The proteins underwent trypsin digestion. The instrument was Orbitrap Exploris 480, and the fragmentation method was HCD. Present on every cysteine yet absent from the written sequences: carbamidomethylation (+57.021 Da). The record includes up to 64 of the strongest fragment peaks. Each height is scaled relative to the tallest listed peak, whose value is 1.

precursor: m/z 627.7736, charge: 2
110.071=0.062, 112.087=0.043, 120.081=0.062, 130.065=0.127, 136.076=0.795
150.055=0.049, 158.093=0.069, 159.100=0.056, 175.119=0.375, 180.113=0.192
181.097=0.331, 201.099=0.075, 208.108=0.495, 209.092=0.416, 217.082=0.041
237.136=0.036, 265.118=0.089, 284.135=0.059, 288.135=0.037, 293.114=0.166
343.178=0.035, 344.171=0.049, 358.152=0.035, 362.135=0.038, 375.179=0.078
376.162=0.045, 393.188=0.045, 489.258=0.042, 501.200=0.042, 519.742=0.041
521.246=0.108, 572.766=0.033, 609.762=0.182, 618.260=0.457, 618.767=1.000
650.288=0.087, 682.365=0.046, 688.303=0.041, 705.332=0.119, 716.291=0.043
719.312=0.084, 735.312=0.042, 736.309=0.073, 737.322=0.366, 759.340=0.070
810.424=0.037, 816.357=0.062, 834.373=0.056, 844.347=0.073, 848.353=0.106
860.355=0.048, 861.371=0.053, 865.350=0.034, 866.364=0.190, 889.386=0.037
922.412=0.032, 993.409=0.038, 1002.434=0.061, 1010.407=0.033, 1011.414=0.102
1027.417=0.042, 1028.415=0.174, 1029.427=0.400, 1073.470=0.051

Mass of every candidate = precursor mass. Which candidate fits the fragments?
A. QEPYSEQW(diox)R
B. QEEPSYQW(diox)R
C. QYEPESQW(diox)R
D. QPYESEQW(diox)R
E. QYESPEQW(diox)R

D, peptide QPYESEQW(diox)R.

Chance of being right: 90%
Identified fragments: imm. R-NH3 = 112.09; imm. Y = 136.08; y1-NH3+ = 158.09; y1+ = 175.12; b2-H2O+ = 208.11; b2-NH3+ = 209.09; internal ES = 217.08; internal YE-CO = 265.12; internal YE = 293.11; y2-H2O+ = 375.18; y2-NH3+ = 376.16; y2+ = 393.19; b4-NH3+ = 501.20; y3+ = 521.25; prec-H2O++ = 618.77; y4+ = 650.29; b6-H2O+ = 716.29; y5-H2O+ = 719.31; y5+ = 737.32; b7-H2O+ = 844.35; y6-H2O+ = 848.35; y6+ = 866.36; y7-H2O+ = 1011.41; y7+ = 1029.43